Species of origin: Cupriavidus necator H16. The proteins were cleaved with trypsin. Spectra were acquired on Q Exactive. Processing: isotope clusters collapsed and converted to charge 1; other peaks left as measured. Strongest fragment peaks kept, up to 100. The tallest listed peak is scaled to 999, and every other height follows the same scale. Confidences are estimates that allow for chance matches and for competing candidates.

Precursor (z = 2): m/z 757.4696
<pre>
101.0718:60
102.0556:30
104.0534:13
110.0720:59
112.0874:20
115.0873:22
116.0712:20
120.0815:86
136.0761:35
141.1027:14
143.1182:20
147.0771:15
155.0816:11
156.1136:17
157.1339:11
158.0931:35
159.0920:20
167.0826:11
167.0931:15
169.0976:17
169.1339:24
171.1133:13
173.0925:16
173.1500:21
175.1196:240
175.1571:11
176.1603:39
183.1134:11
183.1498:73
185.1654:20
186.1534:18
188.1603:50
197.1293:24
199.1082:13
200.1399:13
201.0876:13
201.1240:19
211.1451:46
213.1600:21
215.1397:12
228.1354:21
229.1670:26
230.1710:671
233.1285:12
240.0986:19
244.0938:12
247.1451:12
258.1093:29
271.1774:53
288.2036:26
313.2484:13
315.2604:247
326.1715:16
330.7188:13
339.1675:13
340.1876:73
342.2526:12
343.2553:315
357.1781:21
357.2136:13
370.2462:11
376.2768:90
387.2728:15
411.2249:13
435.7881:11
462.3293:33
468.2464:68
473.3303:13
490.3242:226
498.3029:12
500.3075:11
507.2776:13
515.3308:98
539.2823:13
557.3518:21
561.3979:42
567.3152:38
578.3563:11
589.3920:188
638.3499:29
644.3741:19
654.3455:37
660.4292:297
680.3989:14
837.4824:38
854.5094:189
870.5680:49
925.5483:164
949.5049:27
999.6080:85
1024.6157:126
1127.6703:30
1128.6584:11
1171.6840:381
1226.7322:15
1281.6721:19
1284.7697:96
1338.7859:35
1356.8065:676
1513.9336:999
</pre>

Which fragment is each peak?
* 175.12 = y1
* 288.20 = y2
* 387.27 = y3
* 515.33 = y4
* 644.37 = y5
* 854.51 = y7
* 925.55 = y8
* 1024.62 = y9
* 1171.68 = y10
* 343.26 = b1
* 490.32 = b2
* 589.39 = b3
* 660.43 = b4
* 870.57 = b6
* 999.61 = b7
* 1127.67 = b8
* 1226.73 = b9
* 158.09 = y1-NH3
* 271.18 = y2-NH3
* 370.25 = y3-NH3
* 498.30 = y4-NH3
* 837.48 = y7-NH3
* 315.26 = a1
* 462.33 = a2
* 561.40 = a3
* 1513.93 = precursor
* 141.10 = AP-CO internal
* 143.12 = VA-CO internal
* 169.10 = AP internal
* 171.11 = VA internal
* 183.15 = PI-CO internal
* 185.17 = VI-CO internal
* 200.14 = QV-CO internal
* 211.15 = PI internal
* 213.16 = VI internal
* 228.14 = QV internal
* 240.10 = EQ-H2O internal
* 247.15 = FV internal
* 258.11 = EQ internal
* 339.17 = EQV-H2O internal
* 340.19 = PIE internal
* 357.18 = EQV internal
* 411.22 = APIE internal
* 468.25 = PIEQ internal
* 567.32 = PIEQV internal
* 680.40 = PIEQVI internal
* 101.07 = immonium Q
* 102.06 = immonium E
* 112.09 = immonium R-NH3
* 120.08 = immonium F
* 230.17 = whole tag

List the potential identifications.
{"[TMT6plex]-IFVAPIEQVIR": "99%"}

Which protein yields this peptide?
Nitrogen regulatory protein PII (glnK, Q0KEV0), residues 91 to 101.

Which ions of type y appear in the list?
y1, y2, y3, y4, y5, y7, y8, y9 and y10.